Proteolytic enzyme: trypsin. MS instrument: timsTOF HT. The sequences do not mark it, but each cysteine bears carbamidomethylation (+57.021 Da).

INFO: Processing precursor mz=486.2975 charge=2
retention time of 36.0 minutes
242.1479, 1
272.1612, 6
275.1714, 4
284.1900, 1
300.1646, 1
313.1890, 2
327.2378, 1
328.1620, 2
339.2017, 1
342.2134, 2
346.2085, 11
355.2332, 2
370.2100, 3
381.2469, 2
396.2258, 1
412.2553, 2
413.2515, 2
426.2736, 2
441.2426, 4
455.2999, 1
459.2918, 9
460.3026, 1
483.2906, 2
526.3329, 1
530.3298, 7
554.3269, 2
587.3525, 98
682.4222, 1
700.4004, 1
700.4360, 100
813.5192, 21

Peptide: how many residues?
11 residues long.

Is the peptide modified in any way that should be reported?
None.

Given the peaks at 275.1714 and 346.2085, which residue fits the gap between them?
Delta = 71.0371; match: alanine (A) (residue mass 71.0371).

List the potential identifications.
  SAILGAIAGAK (prob. 0.99)

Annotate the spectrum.
700.4360 = y8 | 587.3525 = y7 | 813.5192 = y9 | 346.2085 = y4 | 459.2918 = y5 | 530.3298 = y6 | 272.1612 = b3 | 275.1714 = y3 | 313.1890 = int. GAIA | 355.2332 = int. AILG | 242.1479 = int. LGA